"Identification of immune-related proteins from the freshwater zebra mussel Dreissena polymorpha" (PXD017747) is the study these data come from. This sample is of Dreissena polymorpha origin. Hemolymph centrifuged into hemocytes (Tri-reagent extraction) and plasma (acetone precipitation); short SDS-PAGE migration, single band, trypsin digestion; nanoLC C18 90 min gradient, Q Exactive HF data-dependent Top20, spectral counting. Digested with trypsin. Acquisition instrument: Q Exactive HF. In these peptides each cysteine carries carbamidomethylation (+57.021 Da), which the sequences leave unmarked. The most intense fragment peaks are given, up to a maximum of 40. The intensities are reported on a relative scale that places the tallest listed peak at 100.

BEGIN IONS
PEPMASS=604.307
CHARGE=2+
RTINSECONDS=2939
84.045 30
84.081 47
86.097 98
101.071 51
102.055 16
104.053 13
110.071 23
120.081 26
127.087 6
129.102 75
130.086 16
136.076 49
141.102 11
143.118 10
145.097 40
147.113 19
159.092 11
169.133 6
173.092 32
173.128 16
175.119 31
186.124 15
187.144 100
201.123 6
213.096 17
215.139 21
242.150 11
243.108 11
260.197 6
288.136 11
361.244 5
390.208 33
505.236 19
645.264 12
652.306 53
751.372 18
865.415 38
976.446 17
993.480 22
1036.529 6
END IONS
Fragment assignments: 175.12 (y(1) +R) | 390.21 (y(3) +NT) | 505.24 (y(4) +D) | 652.31 (y(5) +F) | 751.37 (y(6) +V) | 865.42 (y(7) +N) | 993.48 (y(8) +Q) | 215.14 (b(2) +TL) | 976.45 (y(8)-NH3) | 187.14 (a(2)) | 242.15 (internal LQ) | 243.11 (internal QN) | 84.05 (imm(Q-NH3)) | 86.10 (imm(L/I)) | 101.07 (imm(Q)) | 120.08 (imm(F))
Leading candidate: TLQNVFDNTR (secure, 99%)
Modifications: none | Chemical formula: C51H82N16O18 | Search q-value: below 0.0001